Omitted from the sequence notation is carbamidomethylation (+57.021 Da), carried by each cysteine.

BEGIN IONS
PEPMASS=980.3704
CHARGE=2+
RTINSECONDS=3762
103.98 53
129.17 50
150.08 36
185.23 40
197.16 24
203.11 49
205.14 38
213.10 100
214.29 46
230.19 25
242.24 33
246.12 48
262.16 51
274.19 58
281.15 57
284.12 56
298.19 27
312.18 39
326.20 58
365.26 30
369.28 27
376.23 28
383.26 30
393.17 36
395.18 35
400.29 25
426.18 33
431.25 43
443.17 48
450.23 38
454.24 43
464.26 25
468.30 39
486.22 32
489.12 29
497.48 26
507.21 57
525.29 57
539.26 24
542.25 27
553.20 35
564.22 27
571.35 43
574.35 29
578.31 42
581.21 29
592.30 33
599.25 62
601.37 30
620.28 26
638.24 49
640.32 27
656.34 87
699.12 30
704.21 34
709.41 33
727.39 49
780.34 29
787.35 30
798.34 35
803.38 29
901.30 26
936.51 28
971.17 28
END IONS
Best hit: SDAPDLGAAGGM(+15.99)GGM(+15.99)GGMGGMM
Estimated confidence: probable
Could also be: none close
Calculated mass: 1958.7301 Da
Error: -2.0 ppm
Explained intensity: 30%
Bonds covered: 13 of 21
Order not shown by the fragments: S1-D2, P4-D5, G10-M12, G16-M18
Annotation:
150.08,y1
281.15,y2
395.18,y4
640.32,y7
787.35,y8
901.30,y10
203.11,b2
274.19,b3
486.22,b5
599.25,b6
656.34,b7
727.39,b8
798.34,b9
581.21,b6-18
780.34,b9-18
246.12,a3
103.98,imm. M

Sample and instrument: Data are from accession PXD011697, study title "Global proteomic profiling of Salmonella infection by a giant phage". Sample conditions: organism: Salmonella enterica serovar Typhimurium; material: cells; medium: M9CA medium with glucose. Proteolysis: trypsin. Which instrument? Orbitrap Fusion Lumos. The fragment scans are low resolution (about ±0.5 m/z).